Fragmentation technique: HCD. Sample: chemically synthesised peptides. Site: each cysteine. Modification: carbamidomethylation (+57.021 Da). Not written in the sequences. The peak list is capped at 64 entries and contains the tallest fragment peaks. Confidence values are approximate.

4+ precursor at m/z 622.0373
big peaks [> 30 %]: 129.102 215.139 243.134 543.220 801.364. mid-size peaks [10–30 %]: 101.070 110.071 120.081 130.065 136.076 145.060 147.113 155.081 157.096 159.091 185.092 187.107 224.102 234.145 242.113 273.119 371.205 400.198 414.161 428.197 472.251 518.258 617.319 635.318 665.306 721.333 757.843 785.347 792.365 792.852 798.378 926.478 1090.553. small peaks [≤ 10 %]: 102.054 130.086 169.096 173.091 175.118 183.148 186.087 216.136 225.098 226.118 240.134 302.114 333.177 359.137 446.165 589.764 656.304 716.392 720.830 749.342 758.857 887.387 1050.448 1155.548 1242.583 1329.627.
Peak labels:
mz,ion
543.220,internal PSGWD
215.139,a2
129.102,y1-H2O
801.364,y14++
243.134,b2
234.145,y2
110.071,immonium H
136.076,immonium Y
665.306,y11++
147.113,y1
159.091,immonium W
185.092,internal PS
798.378,y6
371.205,y3
757.843,y13++
785.347,b7
635.318,y5
472.251,y4
187.107,internal VS
792.852,y14-NH3++
157.096,internal PS-CO
926.478,y7
145.060,internal SG
792.365,y14-H2O++
101.070,immonium Q
721.333,y12-NH3++ isotope
273.119,internal SGQ
242.113,internal PSG
224.102,internal PSG-H2O
186.087,internal GQ
169.096,internal VS-H2O
656.304,y11-H2O++
720.830,y12-NH3++
130.086,y1-NH3
216.136,y2-H2O
1242.583,y10
102.054,immonium E
1155.548,y9
446.165,internal SGWD
359.137,internal GWD
749.342,y13-NH3++
302.114,internal WD
225.098,internal HS
Candidate sequences:
#1 IEPSGWDVSGQSSNDKYYTHSK [99%]
Molecular formula: C108H157N29O39; Calculated mass: 2484.1193 Da; Precursor mass error: +0.3 ppm; Explained intensity: 78%; Cleavages seen: 14 of 21; Measured neutral mass: 2484.120 Da; Order not fixed by the main ion series: I1-E2, P3-D7, G10-Q11, N14-D15